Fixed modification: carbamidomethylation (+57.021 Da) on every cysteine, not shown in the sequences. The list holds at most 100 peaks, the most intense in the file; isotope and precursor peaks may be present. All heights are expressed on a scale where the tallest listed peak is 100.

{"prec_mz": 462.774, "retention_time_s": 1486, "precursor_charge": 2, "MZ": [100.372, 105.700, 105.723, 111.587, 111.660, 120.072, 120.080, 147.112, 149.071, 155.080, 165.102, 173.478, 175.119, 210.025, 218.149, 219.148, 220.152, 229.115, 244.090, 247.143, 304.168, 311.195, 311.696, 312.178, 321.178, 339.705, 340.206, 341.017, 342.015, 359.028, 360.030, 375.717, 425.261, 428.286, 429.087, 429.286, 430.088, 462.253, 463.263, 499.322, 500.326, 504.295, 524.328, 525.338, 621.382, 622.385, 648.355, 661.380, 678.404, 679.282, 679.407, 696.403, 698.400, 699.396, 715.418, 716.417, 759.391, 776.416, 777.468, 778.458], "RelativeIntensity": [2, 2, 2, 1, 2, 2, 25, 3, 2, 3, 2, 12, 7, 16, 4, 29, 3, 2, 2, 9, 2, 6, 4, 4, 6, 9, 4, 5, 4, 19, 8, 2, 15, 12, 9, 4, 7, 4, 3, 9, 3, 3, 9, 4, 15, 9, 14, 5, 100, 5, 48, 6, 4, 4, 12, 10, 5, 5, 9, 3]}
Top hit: FVGPVIHR
Estimated confidence: near certain, 99%
Molecular formula: C44H69N13O9 | Share of listed intensity explained: 59% | Bond coverage: 7 of 7 | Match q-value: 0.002 | Specificity: one end was not made by the enzyme | Order taken from the database: none
Interpreted peaks:
| m/z | ion |
|---|---|
| 678.40 | y6 |
| 679.41 | y6+i |
| 219.15 | a2 |
| 120.08 | F immonium |
| 621.38 | y5 |
| 425.26 | y3 |
| 622.39 | y5+i |
| 524.33 | y4 |
| 777.47 | y7 |
| 339.71 | y6^2 |
| 247.14 | b2 |
| 175.12 | y1 |
| 311.20 | y5^2 |
| 661.38 | y6-NH3 |
| 311.70 | y5^2+i |
| 340.21 | y6^2+i |
| 312.18 | y2 |
| 220.15 | a2+i |
| 155.08 | GP internal |
| 304.17 | b3 |
| 375.72 | b7^2 |

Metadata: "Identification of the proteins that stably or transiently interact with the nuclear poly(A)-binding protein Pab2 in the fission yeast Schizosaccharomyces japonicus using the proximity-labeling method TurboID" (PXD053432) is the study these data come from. The origin of the sample is Schizosaccharomyces japonicus. Sample details: material: vegetative cells; genotype: Pab2-TurboID fusion; treatment: bait: Pab2-TurboID proximity labeling; extract: streptavidin enrichment of biotinylated proteins. The proteins had been digested by trypsin. Mass spectrometer: Orbitrap Fusion. Fragmentation method: HCD.